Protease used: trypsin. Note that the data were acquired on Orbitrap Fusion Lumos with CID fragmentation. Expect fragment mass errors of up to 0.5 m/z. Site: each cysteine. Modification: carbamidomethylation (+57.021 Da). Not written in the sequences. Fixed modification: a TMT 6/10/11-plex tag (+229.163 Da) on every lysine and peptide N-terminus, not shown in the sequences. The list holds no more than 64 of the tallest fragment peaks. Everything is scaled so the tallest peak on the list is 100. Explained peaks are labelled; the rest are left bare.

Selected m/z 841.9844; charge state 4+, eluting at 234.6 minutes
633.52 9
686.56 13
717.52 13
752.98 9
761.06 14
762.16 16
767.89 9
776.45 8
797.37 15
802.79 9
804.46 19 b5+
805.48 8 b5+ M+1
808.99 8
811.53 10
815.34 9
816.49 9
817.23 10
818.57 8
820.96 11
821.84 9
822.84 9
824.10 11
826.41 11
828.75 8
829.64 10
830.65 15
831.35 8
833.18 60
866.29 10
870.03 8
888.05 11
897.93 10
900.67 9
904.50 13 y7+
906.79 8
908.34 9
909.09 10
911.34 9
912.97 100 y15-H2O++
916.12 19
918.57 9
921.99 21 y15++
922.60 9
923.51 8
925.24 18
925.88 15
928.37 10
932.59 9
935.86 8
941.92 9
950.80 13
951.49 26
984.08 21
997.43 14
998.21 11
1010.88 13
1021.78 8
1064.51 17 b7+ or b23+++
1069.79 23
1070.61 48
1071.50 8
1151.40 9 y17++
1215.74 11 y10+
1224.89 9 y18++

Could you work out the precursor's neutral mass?
M = (m/z − 1.00728) × 4 = 3363.908 Da.

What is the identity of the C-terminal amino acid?
Arginine, R.

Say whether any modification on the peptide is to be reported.
No, there is none to report.

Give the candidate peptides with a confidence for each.
GYLLQIFTKPMQDRPTLFLEVIQR 0.95

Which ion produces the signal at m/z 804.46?
Ion: b5+. m/z: 804.46. Corresponds to the first 5 residues (GYLLQ), charge 1+.

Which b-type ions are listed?
b5.

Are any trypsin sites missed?
It has none.